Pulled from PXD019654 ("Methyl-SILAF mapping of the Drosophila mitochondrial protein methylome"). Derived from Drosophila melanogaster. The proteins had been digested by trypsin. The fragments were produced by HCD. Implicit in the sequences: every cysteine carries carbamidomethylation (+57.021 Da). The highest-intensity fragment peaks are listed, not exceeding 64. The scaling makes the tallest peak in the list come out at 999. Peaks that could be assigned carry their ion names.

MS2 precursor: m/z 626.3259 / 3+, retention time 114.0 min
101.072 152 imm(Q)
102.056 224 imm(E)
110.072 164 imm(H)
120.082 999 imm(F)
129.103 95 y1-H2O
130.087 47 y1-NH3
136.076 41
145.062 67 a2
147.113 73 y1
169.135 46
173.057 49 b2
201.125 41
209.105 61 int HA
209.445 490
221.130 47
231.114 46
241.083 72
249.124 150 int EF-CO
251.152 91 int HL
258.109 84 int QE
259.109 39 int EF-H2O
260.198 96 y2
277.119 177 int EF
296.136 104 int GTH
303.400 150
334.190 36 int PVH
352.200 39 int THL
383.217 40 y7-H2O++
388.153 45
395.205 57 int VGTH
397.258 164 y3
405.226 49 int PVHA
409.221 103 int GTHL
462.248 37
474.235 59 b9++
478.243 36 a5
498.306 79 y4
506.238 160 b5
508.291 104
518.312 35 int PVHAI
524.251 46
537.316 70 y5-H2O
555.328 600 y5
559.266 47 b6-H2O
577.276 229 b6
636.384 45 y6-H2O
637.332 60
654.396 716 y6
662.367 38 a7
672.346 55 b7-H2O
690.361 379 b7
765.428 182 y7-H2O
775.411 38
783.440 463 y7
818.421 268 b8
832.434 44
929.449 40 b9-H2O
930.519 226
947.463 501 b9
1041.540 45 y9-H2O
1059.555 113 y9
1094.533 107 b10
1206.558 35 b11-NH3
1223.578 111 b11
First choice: N(+0.98)GPVHAIQEFEVGTHLK (very high, 99%)
Elemental formula: C84H129N23O26
Monoisotopic mass: 1875.9479 Da
Precursor error: +4.2 ppm
Matched intensity: 83%
Cleavages seen: 13 of 16
Stretches of unproven order: N1-G2, P3-H5